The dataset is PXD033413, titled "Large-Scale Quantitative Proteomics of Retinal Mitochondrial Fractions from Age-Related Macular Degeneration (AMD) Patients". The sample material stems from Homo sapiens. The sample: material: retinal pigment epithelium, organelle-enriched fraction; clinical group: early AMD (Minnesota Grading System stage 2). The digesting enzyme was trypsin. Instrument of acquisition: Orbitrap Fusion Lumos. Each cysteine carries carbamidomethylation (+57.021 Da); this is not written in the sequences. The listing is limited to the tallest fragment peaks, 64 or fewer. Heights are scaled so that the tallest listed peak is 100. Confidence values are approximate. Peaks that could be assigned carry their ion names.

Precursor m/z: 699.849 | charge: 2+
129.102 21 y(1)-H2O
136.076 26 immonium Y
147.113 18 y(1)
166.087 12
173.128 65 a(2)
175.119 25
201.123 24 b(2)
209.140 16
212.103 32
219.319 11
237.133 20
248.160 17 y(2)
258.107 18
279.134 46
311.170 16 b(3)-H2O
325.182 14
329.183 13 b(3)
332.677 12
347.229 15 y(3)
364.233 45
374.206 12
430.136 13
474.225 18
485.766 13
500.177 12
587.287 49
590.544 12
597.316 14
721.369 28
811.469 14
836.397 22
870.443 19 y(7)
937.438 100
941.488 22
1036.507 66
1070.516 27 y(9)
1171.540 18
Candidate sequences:
- SLQEACLSYVTK 0.99
Theoretical neutral mass: 1397.6861 Da | Matched intensity: 28% | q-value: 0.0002 | Protein: GATOR1 complex protein NPRL2 (NPRL2, Q8WTW4) | Taxon: Homo sapiens | Measured neutral mass: 1397.683 Da